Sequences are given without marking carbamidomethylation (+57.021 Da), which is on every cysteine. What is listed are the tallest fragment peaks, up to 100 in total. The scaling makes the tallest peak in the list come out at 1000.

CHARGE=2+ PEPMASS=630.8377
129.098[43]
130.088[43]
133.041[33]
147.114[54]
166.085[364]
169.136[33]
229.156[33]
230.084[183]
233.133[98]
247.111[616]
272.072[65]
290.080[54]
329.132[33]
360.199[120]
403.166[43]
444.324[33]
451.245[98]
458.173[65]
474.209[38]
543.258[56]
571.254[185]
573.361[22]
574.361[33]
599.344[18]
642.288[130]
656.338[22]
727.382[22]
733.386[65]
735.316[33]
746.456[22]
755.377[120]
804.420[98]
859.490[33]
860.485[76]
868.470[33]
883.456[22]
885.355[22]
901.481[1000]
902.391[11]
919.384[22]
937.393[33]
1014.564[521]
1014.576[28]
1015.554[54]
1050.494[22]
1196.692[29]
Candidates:
1. VM[Oxidation]LPACELAIK: 0.99
Modifications: oxidation on M2
Theoretical neutral mass: 1259.6618 Da
Matched intensity: 68%
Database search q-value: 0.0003
Order not shown by the fragments: V1-M2, L8-I10
Peak identities: 130.09 (y1-NH3), 133.04 (imm. C(cam)), 147.11 (y1), 247.11 (b2), 272.07 (internal CE-H2O), 290.08 (internal CE), 360.20 (b3), 403.17 (internal CEL), 444.32 (y4), 451.25 (y8^2+), 458.17 (internal PACE), 571.25 (internal PACEL), 573.36 (y5), 642.29 (internal PACELA), 733.39 (y6), 804.42 (y7), 883.46 (y8-H2O), 901.48 (y8), 1014.56 (y9)

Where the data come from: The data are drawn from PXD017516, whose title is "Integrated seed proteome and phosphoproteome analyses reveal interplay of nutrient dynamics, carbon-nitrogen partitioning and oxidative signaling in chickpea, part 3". Sample: Cicer arietinum. The peptides come from proteins digested with trypsin. Source instrument: TripleTOF 6600.